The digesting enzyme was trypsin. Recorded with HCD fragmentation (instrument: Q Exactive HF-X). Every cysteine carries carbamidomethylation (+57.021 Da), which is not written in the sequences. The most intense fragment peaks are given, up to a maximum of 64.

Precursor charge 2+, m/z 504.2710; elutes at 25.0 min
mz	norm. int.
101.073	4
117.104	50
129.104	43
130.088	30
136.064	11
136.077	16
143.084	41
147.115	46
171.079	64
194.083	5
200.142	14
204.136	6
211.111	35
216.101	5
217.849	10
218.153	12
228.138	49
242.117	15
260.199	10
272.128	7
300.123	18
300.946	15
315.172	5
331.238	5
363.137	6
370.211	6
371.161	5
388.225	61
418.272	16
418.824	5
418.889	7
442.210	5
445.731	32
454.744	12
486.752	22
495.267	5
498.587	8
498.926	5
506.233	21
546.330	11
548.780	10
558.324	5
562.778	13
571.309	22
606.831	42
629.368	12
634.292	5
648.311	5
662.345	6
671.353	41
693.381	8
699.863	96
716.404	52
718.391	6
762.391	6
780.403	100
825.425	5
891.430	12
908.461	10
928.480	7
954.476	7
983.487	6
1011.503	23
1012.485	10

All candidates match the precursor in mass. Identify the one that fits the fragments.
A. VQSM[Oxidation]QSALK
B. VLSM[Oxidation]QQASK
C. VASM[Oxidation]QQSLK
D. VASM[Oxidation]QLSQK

It's A: VQSM[Oxidation]QSALK.

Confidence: high, 99%
Assigned peaks:
147.115	y1 +K
260.199	y2 +L
331.238	y3 +A
418.272	y4 +S
546.330	y5 +Q
780.403	y7 +SM[Oxidation]
908.461	y8 +Q
228.138	b2 +VQ
315.172	b3 +S
129.104	y1-H2O
130.088	y1-NH3
629.368	y6-CH4SO
716.404	y7-CH4SO
762.391	y7-H2O
891.430	y8-NH3
445.731	y8-H2O 2+
211.111	b2-NH3
200.142	a2
495.267	precursor-H2O 2+
363.137	QSM[Oxidation] internal
101.073	Q immonium